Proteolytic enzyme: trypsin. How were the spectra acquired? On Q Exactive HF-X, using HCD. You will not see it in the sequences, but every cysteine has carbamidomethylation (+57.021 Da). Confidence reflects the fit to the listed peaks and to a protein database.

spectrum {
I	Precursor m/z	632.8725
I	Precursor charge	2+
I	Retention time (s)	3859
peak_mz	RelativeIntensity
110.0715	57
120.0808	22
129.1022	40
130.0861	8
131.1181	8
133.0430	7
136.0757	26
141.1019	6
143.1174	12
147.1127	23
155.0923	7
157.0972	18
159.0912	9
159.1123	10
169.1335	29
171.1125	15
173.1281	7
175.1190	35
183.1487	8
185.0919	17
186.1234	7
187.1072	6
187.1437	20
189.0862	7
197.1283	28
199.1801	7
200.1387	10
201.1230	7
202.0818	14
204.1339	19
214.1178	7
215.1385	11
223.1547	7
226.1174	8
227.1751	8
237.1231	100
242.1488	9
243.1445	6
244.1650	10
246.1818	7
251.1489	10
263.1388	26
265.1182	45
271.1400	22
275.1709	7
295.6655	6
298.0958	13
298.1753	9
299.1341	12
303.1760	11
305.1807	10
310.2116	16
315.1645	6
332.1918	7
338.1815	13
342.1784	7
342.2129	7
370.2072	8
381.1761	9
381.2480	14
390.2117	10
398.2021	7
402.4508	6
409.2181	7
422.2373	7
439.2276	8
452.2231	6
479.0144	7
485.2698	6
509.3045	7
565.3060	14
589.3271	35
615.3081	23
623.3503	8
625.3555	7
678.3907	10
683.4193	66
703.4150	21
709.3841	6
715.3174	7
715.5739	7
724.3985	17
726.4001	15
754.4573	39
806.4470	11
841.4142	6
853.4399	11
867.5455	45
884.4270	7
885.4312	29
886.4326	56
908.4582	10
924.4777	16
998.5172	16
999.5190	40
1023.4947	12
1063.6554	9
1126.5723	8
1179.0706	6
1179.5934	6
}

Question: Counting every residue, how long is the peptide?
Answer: It contains 12 residues.

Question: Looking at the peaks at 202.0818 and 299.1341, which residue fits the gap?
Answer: Gap of 97.0523 observed, consistent with residue mass 97.0528 for proline (P).

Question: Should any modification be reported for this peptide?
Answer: None.

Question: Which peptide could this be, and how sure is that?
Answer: SNPVLAPQIAVR
Estimated confidence: 99%
Other candidates: none found

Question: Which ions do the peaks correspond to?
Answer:
175.1190  y1
202.0818  b2
271.1400  a3
299.1341  b3
342.2129  y6²⁺
370.2072  a4
381.1761  b4-NH3
398.2021  b4
683.4193  y6
754.4573  y7
867.5455  y8
1063.6554  y10
Probable second peptide in the scan: TYICTTLAYR/2 at m/z 631.31, with b2 265.1182, y2 338.1815, y3 409.2181, y5 623.3503, y6 724.3985, y7 884.4270